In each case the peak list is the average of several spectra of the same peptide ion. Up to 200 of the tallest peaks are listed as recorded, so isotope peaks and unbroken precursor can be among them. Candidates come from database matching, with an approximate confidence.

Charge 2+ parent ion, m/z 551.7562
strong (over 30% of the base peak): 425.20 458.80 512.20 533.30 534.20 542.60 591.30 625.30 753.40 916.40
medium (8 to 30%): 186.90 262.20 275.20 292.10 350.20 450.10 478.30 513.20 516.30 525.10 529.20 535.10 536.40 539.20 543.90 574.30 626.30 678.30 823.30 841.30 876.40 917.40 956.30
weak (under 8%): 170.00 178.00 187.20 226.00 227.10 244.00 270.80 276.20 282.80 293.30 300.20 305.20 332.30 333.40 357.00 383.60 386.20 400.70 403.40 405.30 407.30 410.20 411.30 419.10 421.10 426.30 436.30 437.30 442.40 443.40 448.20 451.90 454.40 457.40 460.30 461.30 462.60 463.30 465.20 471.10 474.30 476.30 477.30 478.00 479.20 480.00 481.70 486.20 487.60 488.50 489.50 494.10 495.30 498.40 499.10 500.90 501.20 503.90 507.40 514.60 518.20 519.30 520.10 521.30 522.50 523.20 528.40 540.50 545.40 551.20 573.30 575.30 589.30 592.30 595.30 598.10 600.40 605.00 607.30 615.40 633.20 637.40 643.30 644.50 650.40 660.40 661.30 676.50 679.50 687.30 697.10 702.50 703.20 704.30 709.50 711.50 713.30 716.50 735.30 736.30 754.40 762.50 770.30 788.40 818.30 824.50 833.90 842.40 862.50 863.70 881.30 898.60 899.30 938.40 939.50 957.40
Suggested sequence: GEYQLSYDK (99%)
Mods: none
Chemical formula: C49H71N11O18
Calculated mass: 1101.4979 Da
Taxon: Schizosaccharomyces pombe
Order not shown by the fragments: G1-E2
Explained peaks:
- 512.20: y4
- 542.60: parent-H2O 2+
- 916.40: y7
- 458.80: y7 2+
- 625.30: y5
- 591.30: b5
- 425.20: y3
- 753.40: y6
- 678.30: b6
- 917.40: y7 M+1
- 574.30: b5-NH3
- 956.30: b8
- 350.20: b3
- 513.20: y4 M+1
- 262.20: y2
- 841.30: b7
- 478.30: b4
- 626.30: y5 M+1
- 823.30: b7-H2O
- 573.30: b5-H2O
- 754.40: y6 M+1
- 957.40: b8 M+1
- 592.30: b5 M+1
- 607.30: y5-H2O
- 938.40: b8-H2O
- 479.20: b4 M+1
- 426.30: y3 M+1
- 575.30: b5-NH3 M+1
- 842.40: b7 M+1
- 939.50: b8-H2O M+1

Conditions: The sample is from Schizosaccharomyces pombe. Peptides were fragmented with CID. Low-resolution MS/MS; allow 0.5 m/z on fragment masses.